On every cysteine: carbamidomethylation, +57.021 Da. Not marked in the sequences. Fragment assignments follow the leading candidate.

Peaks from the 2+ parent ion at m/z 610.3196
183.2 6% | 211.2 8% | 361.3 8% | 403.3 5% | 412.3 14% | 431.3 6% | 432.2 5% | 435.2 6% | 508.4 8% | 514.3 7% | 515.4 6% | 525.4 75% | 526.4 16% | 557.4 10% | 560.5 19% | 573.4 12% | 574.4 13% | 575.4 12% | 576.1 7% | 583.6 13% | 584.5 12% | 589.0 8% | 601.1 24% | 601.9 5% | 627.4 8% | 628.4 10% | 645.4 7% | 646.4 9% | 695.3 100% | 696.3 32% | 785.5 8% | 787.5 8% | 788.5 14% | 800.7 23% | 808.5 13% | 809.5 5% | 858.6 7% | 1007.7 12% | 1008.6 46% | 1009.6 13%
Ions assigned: {"y6": 695.3, "b5": 525.4, "y6 isotope": 696.3, "b5 isotope": 526.4, "b4": 412.3, "y7": 808.5, "b5-NH3": 508.4, "b2-NH3": 211.2, "b7": 785.5, "a8": 858.6, "y4": 435.2, "y7 isotope": 809.5}
Peptide call: NIALLPYTSNN
Certainty: high
Runners-up: none in contention
Modifications: none | Precursor error: +0.2 ppm | Matched intensity: 47% | Bonds covered: 3 of 10 | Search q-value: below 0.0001 | Organism: Eubacterium limosum | Neutral mass: 1218.625 Da | Residues the ladder does not order: N1-L4, P6-Y7, T8-N11

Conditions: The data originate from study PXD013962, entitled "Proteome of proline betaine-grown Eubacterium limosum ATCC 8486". The sample derives from Eubacterium limosum. Recorded for this sample: strain: ATCC 8486; material: cells; medium: defined medium with 50 mM proline betaine; treatment: growth substrate proline betaine. Digested with trypsin. The experiment used Orbitrap Fusion as its mass spectrometer. Fragments were measured at unit resolution, so match them within 0.5 m/z.